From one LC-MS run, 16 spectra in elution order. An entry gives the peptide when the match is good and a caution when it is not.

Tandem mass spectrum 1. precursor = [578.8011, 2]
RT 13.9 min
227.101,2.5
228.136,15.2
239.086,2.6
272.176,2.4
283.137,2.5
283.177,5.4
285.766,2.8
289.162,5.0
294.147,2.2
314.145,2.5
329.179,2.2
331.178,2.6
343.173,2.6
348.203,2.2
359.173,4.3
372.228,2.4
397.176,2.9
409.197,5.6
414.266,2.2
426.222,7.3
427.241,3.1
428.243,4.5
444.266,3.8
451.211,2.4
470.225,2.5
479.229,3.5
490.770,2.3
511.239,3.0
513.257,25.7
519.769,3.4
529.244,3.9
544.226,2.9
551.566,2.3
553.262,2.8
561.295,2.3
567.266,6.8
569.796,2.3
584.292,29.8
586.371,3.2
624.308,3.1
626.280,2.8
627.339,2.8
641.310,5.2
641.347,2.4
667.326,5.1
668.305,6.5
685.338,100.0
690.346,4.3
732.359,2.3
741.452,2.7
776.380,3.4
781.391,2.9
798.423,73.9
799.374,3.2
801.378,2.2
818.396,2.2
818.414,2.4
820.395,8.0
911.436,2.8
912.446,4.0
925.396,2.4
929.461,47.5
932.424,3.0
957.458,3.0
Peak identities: 289.162 y2; 426.222 y3; 513.257 y4; 584.292 y5; 685.338 y6; 343.173 y6^2; 798.423 y7; 929.461 y8; 228.136 b3; 359.173 b4; 409.197 y3-NH3; 567.266 y5-NH3; 667.326 y6-H2O; 668.305 y6-NH3; 781.391 y7-NH3; 912.446 y8-NH3; 331.178 a4; 569.796 precursor-H2O^2
ID: AGVMITASHNR
Chance of being right: 0.99
Matched intensity: 71% | Protein match: Glucose 1,6-bisphosphate synthase (PGM2L1, Q6PCE3) | Precursor neutral mass: 1155.588 Da | Residues the ladder does not order: A1-V3, N10-R11

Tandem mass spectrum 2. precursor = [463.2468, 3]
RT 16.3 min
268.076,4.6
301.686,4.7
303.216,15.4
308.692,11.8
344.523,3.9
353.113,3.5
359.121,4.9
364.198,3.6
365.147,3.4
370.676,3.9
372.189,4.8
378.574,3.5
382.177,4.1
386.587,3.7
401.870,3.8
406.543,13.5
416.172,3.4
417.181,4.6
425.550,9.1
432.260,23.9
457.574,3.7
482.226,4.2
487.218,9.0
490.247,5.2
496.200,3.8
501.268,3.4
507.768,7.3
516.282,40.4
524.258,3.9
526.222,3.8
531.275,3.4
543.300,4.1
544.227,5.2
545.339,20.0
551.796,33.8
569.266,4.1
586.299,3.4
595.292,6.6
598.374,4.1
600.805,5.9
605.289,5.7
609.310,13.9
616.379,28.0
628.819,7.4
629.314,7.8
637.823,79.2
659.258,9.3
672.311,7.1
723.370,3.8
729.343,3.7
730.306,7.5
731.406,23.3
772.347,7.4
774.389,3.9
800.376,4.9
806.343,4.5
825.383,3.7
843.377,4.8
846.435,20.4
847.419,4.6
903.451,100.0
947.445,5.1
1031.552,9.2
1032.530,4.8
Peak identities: 303.216 y2; 432.260 y3; 545.339 y4; 616.379 y5; 308.692 y5^2; 731.406 y6; 846.435 y7; 903.451 y8; 1031.552 y9; 516.282 y9^2; 551.796 y10^2; 609.310 y11^2; 406.543 y11^3; 637.823 y12^2; 425.550 y12^3; 772.347 b8; 843.377 b9; 598.374 y5-H2O; 507.768 y9-NH3^2; 600.805 y11-NH3^2; 628.819 y12-H2O^2; 629.314 y12-NH3^2; 825.383 b9-H2O; 457.574 precursor-NH3^3; 359.121 int GDDA; 372.189 int GN[Deamidated]AK
ID: IGN[Deamidated]AKGDDALEKR
Chance of being right: 0.99
Matched intensity: 74% | Protein match: Phosphoserine aminotransferase (PSAT1, Q9Y617) | Precursor neutral mass: 1386.719 Da | Residues the ladder does not order: K12-R13

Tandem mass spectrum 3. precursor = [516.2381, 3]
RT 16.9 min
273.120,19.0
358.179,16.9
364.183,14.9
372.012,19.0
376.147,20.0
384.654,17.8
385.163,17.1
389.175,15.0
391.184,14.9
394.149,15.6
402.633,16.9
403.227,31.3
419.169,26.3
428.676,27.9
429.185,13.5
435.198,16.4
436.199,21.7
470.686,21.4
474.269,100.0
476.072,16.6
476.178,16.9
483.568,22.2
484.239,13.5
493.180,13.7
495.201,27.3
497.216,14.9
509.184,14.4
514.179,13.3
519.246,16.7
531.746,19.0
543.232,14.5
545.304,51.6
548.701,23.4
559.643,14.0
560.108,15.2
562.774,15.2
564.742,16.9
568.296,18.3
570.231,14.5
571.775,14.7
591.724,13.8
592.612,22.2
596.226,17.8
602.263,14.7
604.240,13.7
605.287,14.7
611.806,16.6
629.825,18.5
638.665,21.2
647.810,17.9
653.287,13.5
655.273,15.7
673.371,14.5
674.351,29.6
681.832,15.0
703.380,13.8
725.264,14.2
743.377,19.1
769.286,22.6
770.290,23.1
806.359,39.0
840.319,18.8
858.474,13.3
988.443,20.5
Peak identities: 403.227 y3; 474.269 y4; 545.304 y5; 674.351 y6; 543.232 b4; 273.120 y2-NH3; 743.377 y7-H2O; 653.287 b5-H2O; 769.286 b6-NH3; 384.654 b6-H2O^2; 493.180 b8-NH3^2
ID: QNYHQDSEAAIN[Deamidated]R
Chance of being right: 0.70
Precursor neutral mass: 1545.692 Da

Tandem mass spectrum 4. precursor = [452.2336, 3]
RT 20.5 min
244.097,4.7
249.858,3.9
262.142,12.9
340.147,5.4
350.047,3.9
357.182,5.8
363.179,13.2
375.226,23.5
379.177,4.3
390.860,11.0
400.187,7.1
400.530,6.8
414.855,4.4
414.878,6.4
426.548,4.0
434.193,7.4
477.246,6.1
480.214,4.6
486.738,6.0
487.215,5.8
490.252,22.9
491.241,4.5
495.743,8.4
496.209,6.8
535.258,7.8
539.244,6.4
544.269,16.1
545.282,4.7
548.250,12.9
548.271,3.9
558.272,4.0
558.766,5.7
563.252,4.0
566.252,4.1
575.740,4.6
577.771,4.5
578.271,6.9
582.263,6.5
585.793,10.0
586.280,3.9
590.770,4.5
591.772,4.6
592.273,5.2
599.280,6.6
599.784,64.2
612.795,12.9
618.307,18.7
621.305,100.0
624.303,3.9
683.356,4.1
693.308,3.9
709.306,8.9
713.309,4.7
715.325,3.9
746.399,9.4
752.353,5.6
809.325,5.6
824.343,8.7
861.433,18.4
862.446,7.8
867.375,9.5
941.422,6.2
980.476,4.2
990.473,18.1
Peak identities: no ion series assigned
ID: unassigned
Precursor neutral mass: 1353.679 Da

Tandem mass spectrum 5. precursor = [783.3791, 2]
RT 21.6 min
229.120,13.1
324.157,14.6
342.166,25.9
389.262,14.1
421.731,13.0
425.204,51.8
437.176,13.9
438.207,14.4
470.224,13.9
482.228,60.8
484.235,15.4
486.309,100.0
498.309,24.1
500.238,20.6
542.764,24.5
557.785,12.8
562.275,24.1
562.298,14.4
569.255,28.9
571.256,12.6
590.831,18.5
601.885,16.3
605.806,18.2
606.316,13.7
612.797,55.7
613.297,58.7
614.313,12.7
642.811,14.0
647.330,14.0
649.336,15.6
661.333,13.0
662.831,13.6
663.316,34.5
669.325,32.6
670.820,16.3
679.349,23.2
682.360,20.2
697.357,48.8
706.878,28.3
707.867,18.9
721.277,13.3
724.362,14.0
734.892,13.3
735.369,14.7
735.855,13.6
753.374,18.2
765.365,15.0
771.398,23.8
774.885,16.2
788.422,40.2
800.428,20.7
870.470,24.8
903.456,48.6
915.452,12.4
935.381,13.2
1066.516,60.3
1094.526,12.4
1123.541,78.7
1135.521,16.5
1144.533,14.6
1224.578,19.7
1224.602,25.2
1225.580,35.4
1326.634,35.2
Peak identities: 486.309 y4; 788.422 y7; 903.456 y8; 1066.516 y9; 1123.541 y10; 562.275 y10^2; 1224.578 y11; 612.797 y11^2; 663.316 y12^2; 342.166 b3; 500.238 b5; 771.398 y7-NH3; 324.157 b3-H2O; 425.204 b4-H2O; 482.228 b5-H2O; 613.297 y11^2 13C
ID: [Delta:H(2)C(2)]-DVTTGYDSSQPNKK
Chance of being right: 0.85
Matched intensity: 45% | Protein match: Glucose 1,6-bisphosphate synthase (PGM2L1, Q6PCE3) | Precursor neutral mass: 1564.744 Da | Residues the ladder does not order: D1-V2, S8-Q10, P11-K14

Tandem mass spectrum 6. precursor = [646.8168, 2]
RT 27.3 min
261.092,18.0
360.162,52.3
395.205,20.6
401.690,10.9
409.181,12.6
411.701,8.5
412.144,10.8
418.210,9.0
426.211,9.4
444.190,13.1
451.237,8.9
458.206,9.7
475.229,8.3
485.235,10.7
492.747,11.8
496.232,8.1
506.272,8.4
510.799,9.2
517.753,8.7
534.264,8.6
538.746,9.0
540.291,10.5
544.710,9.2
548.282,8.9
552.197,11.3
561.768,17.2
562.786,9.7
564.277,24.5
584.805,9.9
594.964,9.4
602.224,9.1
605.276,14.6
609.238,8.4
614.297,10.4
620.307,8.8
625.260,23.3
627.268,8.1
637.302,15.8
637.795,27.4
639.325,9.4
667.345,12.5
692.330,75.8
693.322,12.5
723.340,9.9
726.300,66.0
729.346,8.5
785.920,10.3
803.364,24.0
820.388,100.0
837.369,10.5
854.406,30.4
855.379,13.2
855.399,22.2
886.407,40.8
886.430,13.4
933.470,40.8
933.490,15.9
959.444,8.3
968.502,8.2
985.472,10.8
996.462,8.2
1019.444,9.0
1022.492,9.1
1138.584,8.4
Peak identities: 564.277 y6; 692.330 y8; 820.388 y9; 933.470 y10; 261.092 b2; 360.162 b3; 729.346 b7; 803.364 y9-NH3; 401.690 y9-H2O^2; 886.407 b9-NH3
ID: MEVIQGASSSAGR
Chance of being right: 0.80
Precursor neutral mass: 1291.619 Da

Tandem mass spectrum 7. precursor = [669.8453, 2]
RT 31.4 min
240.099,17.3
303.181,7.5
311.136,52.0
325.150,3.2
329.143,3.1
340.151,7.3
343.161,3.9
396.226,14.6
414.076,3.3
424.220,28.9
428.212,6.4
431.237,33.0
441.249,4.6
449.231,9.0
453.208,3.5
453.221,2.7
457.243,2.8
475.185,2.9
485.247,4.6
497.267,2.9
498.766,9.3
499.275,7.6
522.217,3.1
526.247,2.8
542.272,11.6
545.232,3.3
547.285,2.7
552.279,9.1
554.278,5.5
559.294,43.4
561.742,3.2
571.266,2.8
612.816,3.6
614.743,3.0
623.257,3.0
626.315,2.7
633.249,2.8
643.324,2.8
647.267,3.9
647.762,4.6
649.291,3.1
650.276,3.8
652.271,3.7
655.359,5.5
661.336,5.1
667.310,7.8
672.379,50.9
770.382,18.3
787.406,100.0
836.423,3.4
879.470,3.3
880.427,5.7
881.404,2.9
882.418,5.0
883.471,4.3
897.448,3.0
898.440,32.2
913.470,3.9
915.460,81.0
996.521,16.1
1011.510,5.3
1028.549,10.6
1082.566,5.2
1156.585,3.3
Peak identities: 303.181 y2; 431.237 y3; 559.294 y4; 672.379 y5; 787.406 y6; 915.460 y7; 1028.549 y8; 240.099 b2; 311.136 b3; 424.220 b4; 552.279 b5; 667.310 b6; 542.272 y4-NH3; 655.359 y5-NH3; 770.382 y6-NH3; 897.448 y7-H2O; 898.440 y7-NH3; 449.231 y7-H2O^2; 1011.510 y8-NH3; 1082.566 y9-NH3; 649.291 b6-H2O; 650.276 b6-NH3; 396.226 a4; 661.336 precursor-NH3^2; 428.212 int ALQD; 441.249 int QALQ
ID: [Glu->pyro-Glu]-EQALQDLQQQR
Chance of being right: 0.75
Precursor neutral mass: 1337.676 Da

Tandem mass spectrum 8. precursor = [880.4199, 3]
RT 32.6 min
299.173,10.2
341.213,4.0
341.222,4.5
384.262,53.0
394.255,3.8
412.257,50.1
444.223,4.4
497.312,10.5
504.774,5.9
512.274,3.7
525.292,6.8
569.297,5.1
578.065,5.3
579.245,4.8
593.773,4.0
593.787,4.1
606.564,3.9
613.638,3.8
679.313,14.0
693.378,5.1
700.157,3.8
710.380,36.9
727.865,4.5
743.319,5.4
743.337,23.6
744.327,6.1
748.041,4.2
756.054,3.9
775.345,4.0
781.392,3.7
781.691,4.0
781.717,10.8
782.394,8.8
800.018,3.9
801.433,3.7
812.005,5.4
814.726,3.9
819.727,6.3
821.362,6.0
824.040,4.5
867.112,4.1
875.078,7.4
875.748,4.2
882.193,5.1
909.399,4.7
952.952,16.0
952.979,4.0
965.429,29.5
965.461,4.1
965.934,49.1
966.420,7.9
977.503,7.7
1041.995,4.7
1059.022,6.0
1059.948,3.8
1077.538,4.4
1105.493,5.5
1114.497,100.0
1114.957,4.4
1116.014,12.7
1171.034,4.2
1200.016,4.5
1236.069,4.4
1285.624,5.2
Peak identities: 775.345 y17^2; 965.429 y21^2; 1114.497 y24^2; 1171.034 y25^2; 299.173 b4; 412.257 b5; 710.380 b8; 977.503 b11; 1105.493 y24-H2O^2; 384.262 a5; 965.934 y21^2 13C
ID: GLAGLP[Oxidation]GQP[Oxidation]GPP[Oxidation]GHP[Oxidation]GPP[Oxidation]GEP[Oxidation]GTDGAAGK
Chance of being right: 0.30
Precursor neutral mass: 2638.238 Da

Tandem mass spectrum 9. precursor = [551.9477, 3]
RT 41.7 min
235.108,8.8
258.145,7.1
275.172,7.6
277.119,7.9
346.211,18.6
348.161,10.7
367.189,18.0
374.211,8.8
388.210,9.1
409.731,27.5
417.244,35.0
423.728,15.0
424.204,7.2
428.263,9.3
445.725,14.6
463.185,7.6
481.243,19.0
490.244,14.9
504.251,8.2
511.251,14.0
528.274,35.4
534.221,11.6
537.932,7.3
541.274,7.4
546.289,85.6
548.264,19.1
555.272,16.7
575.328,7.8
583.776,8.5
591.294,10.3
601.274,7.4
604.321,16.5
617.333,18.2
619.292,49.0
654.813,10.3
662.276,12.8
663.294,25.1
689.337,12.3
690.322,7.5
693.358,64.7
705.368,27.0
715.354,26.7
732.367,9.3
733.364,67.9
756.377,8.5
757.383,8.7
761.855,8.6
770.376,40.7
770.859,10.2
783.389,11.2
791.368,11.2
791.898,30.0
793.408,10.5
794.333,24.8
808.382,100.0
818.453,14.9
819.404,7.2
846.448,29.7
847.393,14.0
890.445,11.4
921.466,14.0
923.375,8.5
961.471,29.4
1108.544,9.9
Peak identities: 275.172 y2; 346.211 y3; 417.244 y4; 546.289 y5; 693.358 y6; 756.377 y13^2; 791.898 y14^2; 961.471 b9; 481.243 b9^2; 1108.544 b10; 619.292 b11^2; 654.813 b12^2; 690.322 b13^2; 258.145 y2-NH3; 528.274 y5-H2O; 783.389 y14-NH3^2; 733.364 b7-H2O; 367.189 b7-H2O^2; 846.448 b8-H2O; 423.728 b8-H2O^2; 277.119 int FE
ID: AATSRYTLN[Ammonia-loss]FEAAQK
Chance of being right: 0.75
Precursor neutral mass: 1652.821 Da

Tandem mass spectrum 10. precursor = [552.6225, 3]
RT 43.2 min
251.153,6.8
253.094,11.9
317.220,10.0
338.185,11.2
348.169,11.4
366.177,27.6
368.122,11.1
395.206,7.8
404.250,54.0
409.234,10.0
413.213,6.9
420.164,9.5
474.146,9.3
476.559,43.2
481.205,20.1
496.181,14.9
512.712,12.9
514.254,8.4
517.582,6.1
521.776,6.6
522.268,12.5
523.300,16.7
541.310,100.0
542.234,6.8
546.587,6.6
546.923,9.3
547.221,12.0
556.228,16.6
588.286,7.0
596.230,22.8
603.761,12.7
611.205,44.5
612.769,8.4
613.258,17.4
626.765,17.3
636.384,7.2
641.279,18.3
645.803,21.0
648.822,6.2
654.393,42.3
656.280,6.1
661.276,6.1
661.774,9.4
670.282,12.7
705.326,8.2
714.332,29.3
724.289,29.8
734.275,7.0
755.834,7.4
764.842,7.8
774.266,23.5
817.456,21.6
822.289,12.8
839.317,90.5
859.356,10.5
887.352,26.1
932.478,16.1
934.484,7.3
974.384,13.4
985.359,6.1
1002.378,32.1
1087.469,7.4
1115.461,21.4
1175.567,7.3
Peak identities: 317.220 y3; 1175.567 b11
ID: VIGIEC[Propionamide]SSISDYAVK selected as M+1
Chance of being right: 0.40
Other candidates: LRC[Propionamide]SGGMRLTATYR [0.10]
Precursor neutral mass: 1654.846 Da (M+1 peak)

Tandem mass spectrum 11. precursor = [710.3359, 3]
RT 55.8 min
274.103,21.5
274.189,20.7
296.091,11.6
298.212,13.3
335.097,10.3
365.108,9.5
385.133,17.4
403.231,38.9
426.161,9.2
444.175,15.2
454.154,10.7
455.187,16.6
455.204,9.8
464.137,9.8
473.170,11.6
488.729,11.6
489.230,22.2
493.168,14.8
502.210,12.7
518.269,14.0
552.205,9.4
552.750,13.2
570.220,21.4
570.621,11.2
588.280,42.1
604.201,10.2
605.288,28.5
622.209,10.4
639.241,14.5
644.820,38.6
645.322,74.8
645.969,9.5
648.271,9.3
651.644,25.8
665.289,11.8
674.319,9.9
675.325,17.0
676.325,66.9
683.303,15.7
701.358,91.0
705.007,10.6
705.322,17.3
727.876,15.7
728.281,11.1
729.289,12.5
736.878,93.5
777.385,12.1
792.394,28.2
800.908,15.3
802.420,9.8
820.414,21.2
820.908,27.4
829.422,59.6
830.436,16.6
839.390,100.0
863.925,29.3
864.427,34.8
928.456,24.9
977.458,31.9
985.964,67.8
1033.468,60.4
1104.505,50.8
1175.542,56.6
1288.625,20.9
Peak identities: 274.189 y2; 403.231 y3; 605.288 y5; 676.325 y6; 839.390 y7; 488.729 y8^2; 1033.468 y9; 1104.505 y10; 552.750 y10^2; 1175.542 y11; 588.280 y11^2; 1288.625 y12; 644.820 y12^2; 701.358 y13^2; 736.878 y14^2; 800.908 y15^2; 829.422 y16^2; 863.925 y17^2; 928.456 y18^2; 985.964 y19^2; 274.103 b3; 728.281 b8; 727.876 y14-H2O^2; 792.394 y15-NH3^2; 820.414 y16-H2O^2; 820.908 y16-NH3^2; 977.458 y19-NH3^2; 385.133 b4-H2O; 454.154 b5-H2O; 639.241 b7-H2O; 298.212 int ALL; 864.427 y17^2 13C
ID: SADES[Dehydrated]GQALLAAGHYASDEVR
Chance of being right: 0.85
Other candidates: SADE[Dehydrated]SGQALLAAGHYASDEVR [0.05]
Matched intensity: 71% | Protein match: Spectrin alpha chain, non-erythrocytic 1 (SPTAN1, Q13813) | Precursor neutral mass: 2127.986 Da | Residues the ladder does not order: S1-A2, S17-D18, V20-R21

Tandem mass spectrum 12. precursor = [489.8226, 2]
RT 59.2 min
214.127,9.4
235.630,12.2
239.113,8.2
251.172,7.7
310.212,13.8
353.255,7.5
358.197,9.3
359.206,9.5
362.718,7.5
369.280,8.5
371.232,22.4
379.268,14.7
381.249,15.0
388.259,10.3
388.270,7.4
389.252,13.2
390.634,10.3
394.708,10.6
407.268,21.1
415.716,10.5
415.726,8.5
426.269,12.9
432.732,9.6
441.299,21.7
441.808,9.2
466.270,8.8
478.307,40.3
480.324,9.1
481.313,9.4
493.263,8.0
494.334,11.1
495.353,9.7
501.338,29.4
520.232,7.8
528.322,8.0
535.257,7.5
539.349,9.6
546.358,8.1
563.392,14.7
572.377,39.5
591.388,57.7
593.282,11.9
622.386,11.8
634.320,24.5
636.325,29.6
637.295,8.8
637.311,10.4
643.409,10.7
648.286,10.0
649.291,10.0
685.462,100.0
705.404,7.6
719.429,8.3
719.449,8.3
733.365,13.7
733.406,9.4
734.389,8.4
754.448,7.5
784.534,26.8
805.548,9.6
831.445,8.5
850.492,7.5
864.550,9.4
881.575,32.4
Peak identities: 388.259 y3; 501.338 y4; 251.172 y4^2; 572.377 y5; 685.462 y6; 784.534 y7; 881.575 y8; 441.299 y8^2; 407.268 b4; 478.307 b5; 591.388 b6; 719.449 b7; 371.232 y3-NH3; 864.550 y8-NH3; 389.252 b4-H2O; 563.392 a6; 481.313 precursor-NH3^2; 310.212 int PVL; 381.249 int PVLA; 494.334 int PVLAI
ID: PPVLAIQLK
Chance of being right: 0.99
Matched intensity: 53% | Protein match: Ubiquitin carboxyl-terminal hydrolase 9X (USP9X, Q93008) | Precursor neutral mass: 977.631 Da | Residues the ladder does not order: L8-K9

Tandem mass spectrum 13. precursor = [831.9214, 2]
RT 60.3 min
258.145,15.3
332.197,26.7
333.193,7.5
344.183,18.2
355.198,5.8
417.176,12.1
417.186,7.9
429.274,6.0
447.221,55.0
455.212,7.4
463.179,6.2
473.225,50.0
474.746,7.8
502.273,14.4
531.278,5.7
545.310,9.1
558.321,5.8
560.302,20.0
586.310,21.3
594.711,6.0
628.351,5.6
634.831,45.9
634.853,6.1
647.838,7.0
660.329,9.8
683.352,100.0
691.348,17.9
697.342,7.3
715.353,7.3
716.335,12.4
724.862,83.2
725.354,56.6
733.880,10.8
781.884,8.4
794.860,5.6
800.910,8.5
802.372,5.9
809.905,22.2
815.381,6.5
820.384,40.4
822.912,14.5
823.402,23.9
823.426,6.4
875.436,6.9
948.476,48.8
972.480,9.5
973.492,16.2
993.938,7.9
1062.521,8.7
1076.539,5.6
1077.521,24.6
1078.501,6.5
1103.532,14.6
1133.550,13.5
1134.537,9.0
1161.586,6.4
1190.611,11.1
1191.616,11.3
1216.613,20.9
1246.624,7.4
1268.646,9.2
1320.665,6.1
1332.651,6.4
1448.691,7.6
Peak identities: 332.197 y3; 447.221 y4; 560.302 y5; 691.348 y6; 820.384 y7; 948.476 y8; 474.746 y8^2; 1077.521 y9; 1190.611 y10; 660.329 y11^2; 1448.691 y12; 724.862 y12^2; 344.183 b3; 473.225 b4; 586.310 b5; 715.353 b6; 972.480 b8; 1103.532 b9; 1216.613 b10; 258.145 y2-NH3; 802.372 y7-H2O; 716.335 y12-NH3^2; 455.212 b4-H2O; 697.342 b6-H2O; 822.912 precursor-H2O^2; 823.402 precursor-NH3^2; 502.273 int KEML; 1191.616 y10 13C
ID: TIEELEKEMLN[Deamidated]GQK
Chance of being right: 0.95
Matched intensity: 56% | Protein match: Glycerol-3-phosphate dehydrogenase 1-like protein (GPD1L, Q8N335) | Precursor neutral mass: 1661.828 Da | Residues the ladder does not order: T1-I2, G12-K14

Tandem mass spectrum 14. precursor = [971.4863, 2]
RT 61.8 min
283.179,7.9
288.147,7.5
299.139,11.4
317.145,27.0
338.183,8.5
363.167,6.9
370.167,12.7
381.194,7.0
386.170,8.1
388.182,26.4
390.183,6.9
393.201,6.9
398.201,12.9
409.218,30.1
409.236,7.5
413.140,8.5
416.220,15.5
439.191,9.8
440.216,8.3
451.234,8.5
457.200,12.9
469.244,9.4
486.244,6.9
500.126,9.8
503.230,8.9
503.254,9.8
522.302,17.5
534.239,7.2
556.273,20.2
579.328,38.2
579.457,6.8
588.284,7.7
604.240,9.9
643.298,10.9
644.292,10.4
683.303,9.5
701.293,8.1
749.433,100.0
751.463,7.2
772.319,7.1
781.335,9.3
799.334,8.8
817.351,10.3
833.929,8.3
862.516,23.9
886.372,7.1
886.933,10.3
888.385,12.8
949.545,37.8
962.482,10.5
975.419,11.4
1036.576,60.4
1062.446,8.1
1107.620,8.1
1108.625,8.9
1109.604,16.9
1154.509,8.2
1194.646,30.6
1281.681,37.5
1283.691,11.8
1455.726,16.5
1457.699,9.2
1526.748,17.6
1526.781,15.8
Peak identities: 338.183 y2; 409.218 y3; 522.302 y4; 579.328 y5; 749.433 y7; 862.516 y8; 949.545 y9; 1036.576 y10; 1107.620 y11; 1194.646 y12; 1281.681 y13; 1455.726 y14; 1526.748 y15; 416.220 b5; 833.929 y17-H2O^2; 398.201 b5-H2O; 469.244 b6-H2O; 643.298 b7-H2O; 817.351 b9-H2O; 888.385 b10-H2O; 975.419 b11-H2O; 1062.446 b12-H2O; 962.482 precursor-H2O^2; 317.145 int ASSA; 1108.625 y11 13C
ID: VASSAAC[Propionamide]SSASSLGLGLAYR
Chance of being right: 0.99
Matched intensity: 60% | Protein match: Alpha-internexin (INA, Q16352) | Precursor neutral mass: 1940.958 Da | Residues the ladder does not order: V1-A5, G14-L15, Y19-R20

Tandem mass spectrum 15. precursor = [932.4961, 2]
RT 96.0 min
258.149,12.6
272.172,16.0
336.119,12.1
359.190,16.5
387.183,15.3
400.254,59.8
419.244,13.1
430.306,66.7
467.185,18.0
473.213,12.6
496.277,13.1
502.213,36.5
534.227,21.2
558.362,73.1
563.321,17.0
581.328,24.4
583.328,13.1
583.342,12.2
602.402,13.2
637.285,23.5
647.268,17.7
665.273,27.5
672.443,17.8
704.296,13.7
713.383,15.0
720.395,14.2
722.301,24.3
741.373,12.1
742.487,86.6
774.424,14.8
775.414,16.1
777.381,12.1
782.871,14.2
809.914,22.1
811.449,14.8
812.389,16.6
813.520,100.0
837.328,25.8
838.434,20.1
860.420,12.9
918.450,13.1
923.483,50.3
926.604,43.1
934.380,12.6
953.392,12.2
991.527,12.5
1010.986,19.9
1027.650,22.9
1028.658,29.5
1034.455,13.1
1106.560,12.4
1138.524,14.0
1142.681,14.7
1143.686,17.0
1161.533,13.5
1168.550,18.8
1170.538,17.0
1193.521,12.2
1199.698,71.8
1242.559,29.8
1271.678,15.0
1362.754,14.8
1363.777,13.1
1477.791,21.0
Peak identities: 430.306 y4; 558.362 y5; 742.487 y7; 813.520 y8; 926.604 y9; 1027.650 y10; 1142.681 y11; 1199.698 y12; 1362.754 y13; 1477.791 y14; 258.149 b3; 387.183 b4; 502.213 b5; 665.273 b6; 722.301 b7; 837.328 b8; 1193.521 b12; 563.321 y11-NH3^2; 838.434 y16-H2O^2; 647.268 b6-H2O; 704.296 b7-H2O; 359.190 a4; 637.285 a6; 923.483 precursor-H2O^2; 336.119 int DYG; 1028.658 y10 13C; 1143.686 y11 13C
ID: VASEDYGDTLAAIQGLLK
Chance of being right: 0.99
Matched intensity: 59% | Protein match: Spectrin alpha chain, non-erythrocytic 1 (SPTAN1, Q13813) | Precursor neutral mass: 1862.978 Da | Residues the ladder does not order: V1-S3, G15-K18

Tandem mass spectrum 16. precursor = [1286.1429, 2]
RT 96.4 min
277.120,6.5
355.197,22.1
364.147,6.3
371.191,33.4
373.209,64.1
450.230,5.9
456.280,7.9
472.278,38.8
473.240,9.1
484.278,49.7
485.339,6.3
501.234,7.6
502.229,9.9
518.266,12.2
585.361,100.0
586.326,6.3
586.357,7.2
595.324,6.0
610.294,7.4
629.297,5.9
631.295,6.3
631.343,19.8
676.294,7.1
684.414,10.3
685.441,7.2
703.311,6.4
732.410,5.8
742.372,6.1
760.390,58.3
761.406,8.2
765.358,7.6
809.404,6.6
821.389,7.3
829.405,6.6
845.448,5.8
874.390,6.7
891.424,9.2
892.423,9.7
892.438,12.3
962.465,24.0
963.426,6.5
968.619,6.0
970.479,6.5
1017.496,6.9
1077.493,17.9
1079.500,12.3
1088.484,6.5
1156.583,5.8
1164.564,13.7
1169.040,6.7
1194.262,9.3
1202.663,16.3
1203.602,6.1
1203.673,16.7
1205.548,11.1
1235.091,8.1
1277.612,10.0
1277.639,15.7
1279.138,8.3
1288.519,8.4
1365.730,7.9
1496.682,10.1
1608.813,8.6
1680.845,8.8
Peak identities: 373.209 y3; 472.278 y4; 585.361 y5; 1202.663 y10; 1365.730 y11; 1608.813 y13; 970.479 y16^2; 1164.564 y19^2; 371.191 b3; 484.278 b4; 631.343 b5; 760.390 b6; 891.424 b7; 962.465 b8; 1077.493 b9; 1205.548 b10; 1496.682 b12; 355.197 y3-H2O; 742.372 b6-H2O; 874.390 b7-NH3; 456.280 a4; 277.120 int FE; 892.423 b7 13C; 1203.673 y10 13C
ID: LEQLFEMADQYQYQVVLVEPK selected as M+1
Chance of being right: 0.60
Other candidates: LEQLFEMADQYQYQ[Deamidated]VVLVEPK [0.15]; LEQLFEMADQYQ[Deamidated]YQVVLVEPK [0.05]
Protein match: 2',3'-cyclic-nucleotide 3'-phosphodiesterase (CNP, P09543) | Precursor neutral mass: 2570.271 Da (M+1 peak)

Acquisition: The sample derives from Homo sapiens. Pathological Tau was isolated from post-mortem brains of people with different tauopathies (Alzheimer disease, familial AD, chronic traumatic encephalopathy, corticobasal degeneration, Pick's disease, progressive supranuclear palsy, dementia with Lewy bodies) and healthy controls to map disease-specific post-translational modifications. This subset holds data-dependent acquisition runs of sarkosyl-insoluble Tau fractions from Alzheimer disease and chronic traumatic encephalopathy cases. Sample conditions: material: cerebral cortex; clinical group: Alzheimer disease; extract: sarkosyl-insoluble fraction. The digestion used trypsin. Analysis was carried out on timsTOF Pro.